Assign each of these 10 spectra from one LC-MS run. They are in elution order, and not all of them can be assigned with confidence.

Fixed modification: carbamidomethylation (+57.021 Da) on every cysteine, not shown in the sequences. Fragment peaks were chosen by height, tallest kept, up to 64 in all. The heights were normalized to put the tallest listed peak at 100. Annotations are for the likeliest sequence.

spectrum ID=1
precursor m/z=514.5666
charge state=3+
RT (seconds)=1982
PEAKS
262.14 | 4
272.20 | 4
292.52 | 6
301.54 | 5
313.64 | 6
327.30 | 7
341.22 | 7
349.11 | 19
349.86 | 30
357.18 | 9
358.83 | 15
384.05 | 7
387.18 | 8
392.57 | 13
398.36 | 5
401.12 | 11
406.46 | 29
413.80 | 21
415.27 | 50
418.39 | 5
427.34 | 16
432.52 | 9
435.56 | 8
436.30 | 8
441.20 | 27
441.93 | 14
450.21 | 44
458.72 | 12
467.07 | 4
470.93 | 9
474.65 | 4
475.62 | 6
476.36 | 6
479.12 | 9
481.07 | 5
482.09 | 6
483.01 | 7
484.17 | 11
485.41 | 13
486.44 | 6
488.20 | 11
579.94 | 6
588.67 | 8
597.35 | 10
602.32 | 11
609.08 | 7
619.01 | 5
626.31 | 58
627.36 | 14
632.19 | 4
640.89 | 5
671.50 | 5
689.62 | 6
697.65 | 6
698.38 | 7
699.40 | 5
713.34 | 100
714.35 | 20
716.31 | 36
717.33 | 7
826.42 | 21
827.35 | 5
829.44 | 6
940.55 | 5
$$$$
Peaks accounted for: 713.34 (y6) | 626.31 (y5) | 415.27 (b7^2) | 716.31 (b6) | 349.86 (b6-H2O^2) | 406.46 (b7-H2O^2) | 413.80 (y7^2) | 826.42 (y7) | 714.35 (y6 M+1) | 349.11 (y3) | 358.83 (b6^2) | 627.36 (y5 M+1) | 458.72 (b8^2) | 484.17 (b4-NH3) | 602.32 (b5) | 597.35 (b10^2) | 470.93 (y8^2) | 357.18 (y6^2) | 387.18 (b3) | 717.33 (b6 M+1) | 829.44 (b7) | 313.64 (y5^2) | 640.89 (b11^2) | 827.35 (y7 M+1) | 940.55 (y8) | 272.20 (b2) | 262.14 (y2)
Leading candidate: RDN[+0.9840]NTNLSNYSDK (moderate) / RDNN[+0.9840]TNLSNYSDK (very low)
Too few site-determining ions to place the modification firmly.
Species: Mesomycoplasma hyopneumoniae

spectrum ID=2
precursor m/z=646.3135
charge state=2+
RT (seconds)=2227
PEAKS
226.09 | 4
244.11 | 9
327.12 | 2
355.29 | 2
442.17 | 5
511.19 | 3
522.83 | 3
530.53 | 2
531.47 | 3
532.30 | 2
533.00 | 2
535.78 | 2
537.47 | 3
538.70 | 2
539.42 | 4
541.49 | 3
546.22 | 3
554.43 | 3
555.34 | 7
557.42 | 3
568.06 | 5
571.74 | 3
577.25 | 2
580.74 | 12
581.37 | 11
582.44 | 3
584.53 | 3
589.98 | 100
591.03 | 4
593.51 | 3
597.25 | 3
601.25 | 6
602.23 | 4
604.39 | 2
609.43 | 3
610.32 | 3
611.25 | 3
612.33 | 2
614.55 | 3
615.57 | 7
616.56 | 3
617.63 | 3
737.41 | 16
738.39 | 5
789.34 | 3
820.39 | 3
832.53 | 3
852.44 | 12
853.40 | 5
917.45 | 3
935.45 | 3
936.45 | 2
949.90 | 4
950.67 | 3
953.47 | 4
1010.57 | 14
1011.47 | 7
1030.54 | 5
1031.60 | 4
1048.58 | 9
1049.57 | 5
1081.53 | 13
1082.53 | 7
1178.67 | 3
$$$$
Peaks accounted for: 589.98 (y11^2) | 737.41 (y6) | 1010.57 (y9) | 1081.53 (y10) | 580.74 (y11-H2O^2) | 852.44 (y7) | 1048.58 (b10) | 244.11 (y2) | 555.34 (b6) | 1082.53 (y10 M+1) | 1011.47 (y9 M+1) | 1049.57 (b10 M+1) | 1030.54 (b10-H2O) | 853.40 (y7 M+1) | 953.47 (y8) | 935.45 (y8-H2O) | 1178.67 (y11) | 355.29 (y3-H2O)
Leading candidate: IPAGTN[+0.9840]SNYEPK (high) / IPAGTNSN[+0.9840]YEPK (very low)
Too few site-determining ions to place the modification firmly.
Monoisotopic mass: 1290.6092 Da
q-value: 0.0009
Species: Mesomycoplasma hyopneumoniae

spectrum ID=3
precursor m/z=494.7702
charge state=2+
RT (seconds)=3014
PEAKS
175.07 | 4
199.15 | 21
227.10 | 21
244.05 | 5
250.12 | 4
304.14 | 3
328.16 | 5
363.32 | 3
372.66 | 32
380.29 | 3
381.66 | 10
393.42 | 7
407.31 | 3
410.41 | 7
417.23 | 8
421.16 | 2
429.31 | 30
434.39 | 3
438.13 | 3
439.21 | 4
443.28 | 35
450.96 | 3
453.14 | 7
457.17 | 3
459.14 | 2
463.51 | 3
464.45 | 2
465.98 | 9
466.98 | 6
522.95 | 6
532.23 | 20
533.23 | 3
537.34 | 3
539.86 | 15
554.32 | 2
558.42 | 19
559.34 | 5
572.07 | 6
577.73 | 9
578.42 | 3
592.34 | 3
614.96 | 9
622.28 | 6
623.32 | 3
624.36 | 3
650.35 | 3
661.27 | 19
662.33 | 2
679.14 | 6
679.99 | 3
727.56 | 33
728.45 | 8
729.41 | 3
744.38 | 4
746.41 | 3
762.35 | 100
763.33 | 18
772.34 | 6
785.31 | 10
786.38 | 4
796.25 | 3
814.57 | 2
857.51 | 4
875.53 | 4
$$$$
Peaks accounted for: 762.35 (y6) | 372.66 (y6-H2O^2) | 429.31 (y7-H2O^2 or a4) | 227.10 (b2) | 199.15 (a2) | 532.23 (y4) | 661.27 (y5) | 763.33 (y6 M+1) | 381.66 (y6^2) | 417.23 (y3) | 328.16 (b3) | 175.07 (y1) | 744.38 (y6-H2O) | 439.21 (b4-H2O) | 457.17 (b4) | 304.14 (y2) | 533.23 (y4 M+1) | 554.32 (b5-H2O) | 662.33 (y5 M+1)
Leading candidate: LLTEDIER (very high)
Monoisotopic mass: 987.5237 Da
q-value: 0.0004
Species: Mesomycoplasma hyopneumoniae
Termini: one end was not made by the enzyme

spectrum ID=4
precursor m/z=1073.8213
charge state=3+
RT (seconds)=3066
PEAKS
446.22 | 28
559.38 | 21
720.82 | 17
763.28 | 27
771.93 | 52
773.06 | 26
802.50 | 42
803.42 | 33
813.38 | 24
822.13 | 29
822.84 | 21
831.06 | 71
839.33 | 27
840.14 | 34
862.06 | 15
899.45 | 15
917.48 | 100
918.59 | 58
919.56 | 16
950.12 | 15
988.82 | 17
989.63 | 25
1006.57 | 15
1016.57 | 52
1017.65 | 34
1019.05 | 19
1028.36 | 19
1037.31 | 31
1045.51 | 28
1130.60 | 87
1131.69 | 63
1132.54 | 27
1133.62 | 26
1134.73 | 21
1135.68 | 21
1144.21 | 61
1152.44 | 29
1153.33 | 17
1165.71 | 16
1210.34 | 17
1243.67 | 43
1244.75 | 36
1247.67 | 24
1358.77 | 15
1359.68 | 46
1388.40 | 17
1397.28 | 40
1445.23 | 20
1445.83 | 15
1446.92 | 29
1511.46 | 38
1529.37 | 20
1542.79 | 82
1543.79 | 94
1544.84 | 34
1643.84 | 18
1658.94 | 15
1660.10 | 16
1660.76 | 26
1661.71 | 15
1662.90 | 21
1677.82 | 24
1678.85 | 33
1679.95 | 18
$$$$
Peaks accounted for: 917.48 (y8) | 1543.79 (y14 M+1) | 1130.60 (y10) | 1542.79 (y14) | 1131.69 (y10 M+1) | 918.59 (y8 M+1) | 1016.57 (y9) | 771.93 (y14^2) | 1243.67 (y11) | 802.50 (y7) | 1244.75 (y11 M+1) | 1017.65 (y9 M+1) | 1152.44 (b21^2) | 446.22 (y4 or b8^2) | 1045.51 (b19^2) | 839.33 (b15^2) | 1660.76 (b15-NH3) | 1247.67 (b11) | 1677.82 (b15) | 559.38 (y5) | 1661.71 (b15-NH3 M+1) | 899.45 (y8-H2O or y24^3) | 1445.83 (y13) | 1358.77 (y12)
Leading candidate: AQNNPHQTNQNNTTNPSDLNVDNEINNAK (high)
Monoisotopic mass: 3218.4573 Da
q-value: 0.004
Species: Mesomycoplasma hyopneumoniae
Termini: one end was not made by the enzyme

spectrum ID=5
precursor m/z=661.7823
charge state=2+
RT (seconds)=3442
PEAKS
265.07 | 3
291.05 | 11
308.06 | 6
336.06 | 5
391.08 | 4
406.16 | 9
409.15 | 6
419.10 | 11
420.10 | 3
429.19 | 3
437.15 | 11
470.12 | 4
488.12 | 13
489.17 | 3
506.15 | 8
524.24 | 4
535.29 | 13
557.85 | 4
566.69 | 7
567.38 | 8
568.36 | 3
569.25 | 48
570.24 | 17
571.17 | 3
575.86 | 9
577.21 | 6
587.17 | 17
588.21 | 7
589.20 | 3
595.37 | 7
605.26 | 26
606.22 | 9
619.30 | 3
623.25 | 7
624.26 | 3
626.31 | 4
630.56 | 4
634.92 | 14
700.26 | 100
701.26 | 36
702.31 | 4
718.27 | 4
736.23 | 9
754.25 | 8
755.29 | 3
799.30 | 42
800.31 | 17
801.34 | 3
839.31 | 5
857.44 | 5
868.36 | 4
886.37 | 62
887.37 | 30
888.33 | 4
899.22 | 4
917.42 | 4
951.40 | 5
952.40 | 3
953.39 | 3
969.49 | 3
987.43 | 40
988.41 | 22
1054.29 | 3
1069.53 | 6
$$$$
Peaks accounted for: 700.26 (y6) | 886.37 (y8) | 569.25 (y5) | 799.30 (y7) | 987.43 (y9) | 701.26 (y6 M+1) | 887.37 (y8 M+1) | 605.26 (b6-H2O) | 988.41 (y9 M+1) | 800.31 (y7 M+1) | 570.24 (y5 M+1) | 437.15 (b4) | 291.05 (y3) | 419.10 (b4-H2O) | 406.16 (y4) | 575.86 (y10^2) | 736.23 (b7-H2O) | 754.25 (b7) | 506.15 (b5-H2O) | 623.25 (b6) | 308.06 (a3) | 409.15 (a4) | 336.06 (b3) | 917.42 (b8) | 524.24 (b5) | 868.36 (y8-H2O) | 755.29 (b7 M+1) | 624.26 (b6 M+1) | 969.49 (y9-H2O)
Leading candidate: N[+0.9840]GYTSVMYDGSK (very high)
Monoisotopic mass: 1321.5496 Da
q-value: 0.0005
Species: Mesomycoplasma hyopneumoniae

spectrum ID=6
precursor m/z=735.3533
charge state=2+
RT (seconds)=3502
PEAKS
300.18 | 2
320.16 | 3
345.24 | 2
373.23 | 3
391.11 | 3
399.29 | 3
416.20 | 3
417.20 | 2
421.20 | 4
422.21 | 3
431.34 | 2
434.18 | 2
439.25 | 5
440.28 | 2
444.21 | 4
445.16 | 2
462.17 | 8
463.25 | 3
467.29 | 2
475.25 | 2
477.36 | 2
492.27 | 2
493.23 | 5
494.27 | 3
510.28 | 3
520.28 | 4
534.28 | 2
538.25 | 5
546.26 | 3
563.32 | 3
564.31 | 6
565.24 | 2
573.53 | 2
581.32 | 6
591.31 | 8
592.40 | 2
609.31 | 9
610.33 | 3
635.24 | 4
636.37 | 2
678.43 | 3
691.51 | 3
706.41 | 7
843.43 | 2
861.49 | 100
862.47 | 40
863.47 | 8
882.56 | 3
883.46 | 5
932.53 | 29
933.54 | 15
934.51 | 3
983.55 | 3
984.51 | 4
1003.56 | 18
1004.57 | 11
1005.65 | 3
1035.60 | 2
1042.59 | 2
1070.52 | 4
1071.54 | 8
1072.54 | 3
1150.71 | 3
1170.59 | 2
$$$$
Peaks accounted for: 861.49 (y9) | 862.47 (y9 M+1) | 932.53 (y10) | 1003.56 (y11) | 933.54 (y10 M+1) | 1004.57 (y11 M+1) | 609.31 (b6) | 591.31 (b6-H2O) | 706.41 (b7) | 581.32 (a6) | 538.25 (b5) | 439.25 (a4) | 520.28 (b5-H2O) | 320.16 (b3) | 610.33 (b6 M+1) | 510.28 (a5) | 1150.71 (y12) | 843.43 (y9-H2O) | 477.36 (y5)
Leading candidate: FN[+0.9840]GFAAPESATSAAK (high)
Monoisotopic mass: 1468.6834 Da
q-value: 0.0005
Species: Mesomycoplasma hyopneumoniae

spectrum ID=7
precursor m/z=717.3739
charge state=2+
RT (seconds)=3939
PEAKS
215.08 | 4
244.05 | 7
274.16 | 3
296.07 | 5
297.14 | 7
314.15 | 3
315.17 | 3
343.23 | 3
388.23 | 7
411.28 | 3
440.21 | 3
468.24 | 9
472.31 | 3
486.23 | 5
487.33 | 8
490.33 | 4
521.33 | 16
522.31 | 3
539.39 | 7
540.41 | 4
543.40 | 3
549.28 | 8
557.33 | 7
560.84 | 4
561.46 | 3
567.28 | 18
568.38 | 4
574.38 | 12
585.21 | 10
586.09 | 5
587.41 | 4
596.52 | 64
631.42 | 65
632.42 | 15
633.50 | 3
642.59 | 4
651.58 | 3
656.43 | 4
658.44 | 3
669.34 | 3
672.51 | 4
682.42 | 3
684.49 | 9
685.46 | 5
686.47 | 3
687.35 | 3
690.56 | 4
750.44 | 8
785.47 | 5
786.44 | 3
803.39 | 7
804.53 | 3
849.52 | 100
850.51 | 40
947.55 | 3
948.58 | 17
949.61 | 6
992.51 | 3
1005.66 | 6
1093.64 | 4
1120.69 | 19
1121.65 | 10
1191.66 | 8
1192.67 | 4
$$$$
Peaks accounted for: 849.52 (y8) | 631.42 (y6) | 596.52 (y12^2) | 850.51 (y8 M+1) | 1120.69 (y11) | 567.28 (b6-H2O) | 948.58 (y9) | 632.42 (y6 M+1) | 574.38 (y5) | 1121.65 (y11 M+1) | 585.21 (b6) | 468.24 (b5-H2O) | 684.49 (y7-H2O) | 487.33 (y4) | 1191.66 (y12) | 388.23 (y3) | 803.39 (b8) | 1005.66 (y10) | 949.61 (y9 M+1) | 785.47 (b8-H2O) | 486.23 (b5) | 586.09 (b6 M+1) | 560.84 (y11^2) | 1192.67 (y12 M+1) | 215.08 (a2) | 947.55 (b10) | 411.28 (b4-H2O) | 274.16 (y2) | 804.53 (b8 M+1) | 314.15 (b3)
Leading candidate: EIAN[+0.9840]GVFAGSVNVR (very high)
Monoisotopic mass: 1432.7310 Da
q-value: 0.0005
Species: Mesomycoplasma hyopneumoniae

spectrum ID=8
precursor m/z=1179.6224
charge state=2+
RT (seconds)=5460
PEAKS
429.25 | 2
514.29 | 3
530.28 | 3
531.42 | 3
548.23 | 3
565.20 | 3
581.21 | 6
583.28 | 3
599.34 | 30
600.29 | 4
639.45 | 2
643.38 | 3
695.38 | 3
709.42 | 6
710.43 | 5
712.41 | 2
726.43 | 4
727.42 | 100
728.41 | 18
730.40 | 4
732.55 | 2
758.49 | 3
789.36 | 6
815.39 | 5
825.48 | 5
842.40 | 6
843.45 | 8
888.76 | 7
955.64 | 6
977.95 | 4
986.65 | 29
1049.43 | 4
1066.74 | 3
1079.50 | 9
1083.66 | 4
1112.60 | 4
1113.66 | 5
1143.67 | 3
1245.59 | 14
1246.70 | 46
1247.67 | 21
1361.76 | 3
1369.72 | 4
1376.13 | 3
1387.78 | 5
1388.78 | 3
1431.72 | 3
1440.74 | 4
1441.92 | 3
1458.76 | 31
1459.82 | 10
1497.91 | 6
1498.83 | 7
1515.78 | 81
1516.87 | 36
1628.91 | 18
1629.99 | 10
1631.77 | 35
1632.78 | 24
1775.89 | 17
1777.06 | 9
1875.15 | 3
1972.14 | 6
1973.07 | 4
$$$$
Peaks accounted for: 727.42 (y6) | 1515.78 (y13) | 1246.70 (y10) | 1516.87 (y13 M+1) | 1631.77 (b15) | 1458.76 (y12) | 986.65 (y17^2) | 1632.78 (b15 M+1) | 1247.67 (y10 M+1) | 728.41 (y6 M+1) | 1628.91 (y14) | 1775.89 (y15) | 1459.82 (y12 M+1) | 1629.99 (y14 M+1) | 1777.06 (y15 M+1) | 1079.50 (y19^2) | 843.45 (b8) | 1497.91 (y13-H2O) | 842.40 (y7) | 709.42 (y6-H2O) | 955.64 (y8) | 1972.14 (y17) | 1973.07 (y17 M+1) | 1083.66 (y9) | 1112.60 (b11) | 730.40 (b7) | 1440.74 (y12-H2O) | 1361.76 (y11) | 514.29 (y4-NH3) | 1441.92 (y12-H2O M+1) | 583.28 (b6) | 758.49 (y13^2) | 565.20 (b6-H2O) | 712.41 (b7-H2O)
Leading candidate: SLGEPVFLGPDYQLDPVLDRK (very high)
Monoisotopic mass: 2357.2267 Da
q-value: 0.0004
Termini: one end was not made by the enzyme

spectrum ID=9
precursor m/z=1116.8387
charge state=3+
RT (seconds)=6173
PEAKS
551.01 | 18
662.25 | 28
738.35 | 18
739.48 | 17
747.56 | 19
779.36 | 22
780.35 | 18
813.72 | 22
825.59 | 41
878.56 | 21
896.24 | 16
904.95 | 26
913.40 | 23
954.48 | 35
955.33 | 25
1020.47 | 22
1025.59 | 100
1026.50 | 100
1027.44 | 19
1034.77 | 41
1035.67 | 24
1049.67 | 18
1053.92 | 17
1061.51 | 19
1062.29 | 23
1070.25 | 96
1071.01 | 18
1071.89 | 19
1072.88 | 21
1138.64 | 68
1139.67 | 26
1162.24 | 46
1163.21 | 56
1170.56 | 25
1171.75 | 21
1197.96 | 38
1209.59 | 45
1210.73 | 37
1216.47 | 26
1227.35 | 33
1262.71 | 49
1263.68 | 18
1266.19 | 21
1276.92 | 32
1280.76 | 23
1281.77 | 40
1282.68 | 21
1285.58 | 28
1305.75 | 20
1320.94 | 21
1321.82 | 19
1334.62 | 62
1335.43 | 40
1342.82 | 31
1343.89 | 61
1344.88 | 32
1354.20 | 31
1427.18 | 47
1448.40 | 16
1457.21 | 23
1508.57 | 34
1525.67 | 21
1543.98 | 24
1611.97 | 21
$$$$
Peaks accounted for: 1025.59 (y9) | 1138.64 (y10) | 1262.71 (b23^2) | 1427.18 (b26^2) | 1209.59 (y11) | 825.59 (y7) | 1034.77 (b18^2) | 1197.96 (b22^2) | 1210.73 (y11 M+1) | 954.48 (y8) | 1508.57 (b27^2) | 1139.67 (y10 M+1) | 955.33 (y8 M+1) | 913.40 (b16^2) | 1280.76 (y12) | 747.56 (b13^2) | 1061.51 (b19-H2O^2) | 738.35 (y6)
Leading candidate: NYGPEAHEHPDFVMLSN[+0.9840]EAAIAESLEYASR (very low) / N[+0.9840]YGPEAHEHPDFVMLSNEAAIAESLEYASR (very low)
Too few site-determining ions to place the modification firmly.

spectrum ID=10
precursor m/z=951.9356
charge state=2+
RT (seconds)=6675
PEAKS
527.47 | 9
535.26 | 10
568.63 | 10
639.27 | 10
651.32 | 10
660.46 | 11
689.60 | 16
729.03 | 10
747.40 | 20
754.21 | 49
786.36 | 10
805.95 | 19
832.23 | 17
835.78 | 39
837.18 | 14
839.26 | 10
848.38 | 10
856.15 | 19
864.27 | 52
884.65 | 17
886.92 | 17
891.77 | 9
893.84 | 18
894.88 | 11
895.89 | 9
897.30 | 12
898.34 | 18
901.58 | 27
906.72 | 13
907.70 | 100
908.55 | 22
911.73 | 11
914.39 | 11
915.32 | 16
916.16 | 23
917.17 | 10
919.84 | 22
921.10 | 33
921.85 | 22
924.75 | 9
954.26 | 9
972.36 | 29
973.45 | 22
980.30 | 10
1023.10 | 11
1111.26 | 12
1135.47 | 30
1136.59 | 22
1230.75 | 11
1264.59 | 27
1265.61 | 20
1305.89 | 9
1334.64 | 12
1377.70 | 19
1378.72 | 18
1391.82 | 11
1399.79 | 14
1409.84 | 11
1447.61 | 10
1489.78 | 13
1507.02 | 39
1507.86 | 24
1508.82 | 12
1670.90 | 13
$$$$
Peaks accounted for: 754.21 (b7) | 1507.02 (y13 or b13) | 1135.47 (b10) | 972.36 (b9) | 1264.59 (b11) | 901.58 (b8) | 1136.59 (b10 M+1) | 973.45 (b9 M+1) | 1265.61 (b11 M+1) | 1377.70 (b12) | 1378.72 (b12 M+1) | 639.27 (y6)
Leading candidate: LPGEVEEFAYELEYGSA (high)
Monoisotopic mass: 1901.8571 Da
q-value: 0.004
Species: Mesomycoplasma hyopneumoniae
Termini: one end was not made by the enzyme

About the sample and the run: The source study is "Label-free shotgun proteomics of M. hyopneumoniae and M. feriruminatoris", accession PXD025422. Species in the dataset: Mesomycoplasma hyopneumoniae 232 and Mycoplasma feriruminatoris. Proteins were digested with trypsin. Instrument = LTQ Orbitrap Velos; fragmentation = CID. Fragments were measured at unit resolution, so match them within 0.5 m/z.